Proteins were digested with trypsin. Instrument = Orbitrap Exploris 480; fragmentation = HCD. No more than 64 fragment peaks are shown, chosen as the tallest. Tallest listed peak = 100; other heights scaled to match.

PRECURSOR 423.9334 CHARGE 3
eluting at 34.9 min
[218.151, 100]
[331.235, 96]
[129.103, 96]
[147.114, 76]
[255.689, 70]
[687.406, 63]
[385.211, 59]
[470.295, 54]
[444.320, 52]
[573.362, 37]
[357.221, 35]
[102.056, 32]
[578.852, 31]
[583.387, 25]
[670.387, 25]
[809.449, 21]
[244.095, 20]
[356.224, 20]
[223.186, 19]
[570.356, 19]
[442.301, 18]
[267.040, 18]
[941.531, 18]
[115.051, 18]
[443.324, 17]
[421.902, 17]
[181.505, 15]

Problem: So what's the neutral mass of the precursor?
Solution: Result 1268.778 Da; calc: (m/z − 1.00728) × 3.

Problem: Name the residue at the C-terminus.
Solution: Lysine (K).

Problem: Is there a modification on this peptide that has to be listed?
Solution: No modification to report.

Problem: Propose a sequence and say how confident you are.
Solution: IKDILNELLAK - 99%

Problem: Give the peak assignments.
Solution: 218.15 is y2; 331.24 is y3; 129.10 is y1-H2O; 147.11 is y1; 687.41 is y6; 470.30 is b4; 444.32 is y4; 573.36 is y5; 102.06 is immonium E; 578.85 is y10++; 583.39 is b5; 809.45 is b7-NH3; 244.10 is internal NE; 442.30 is a4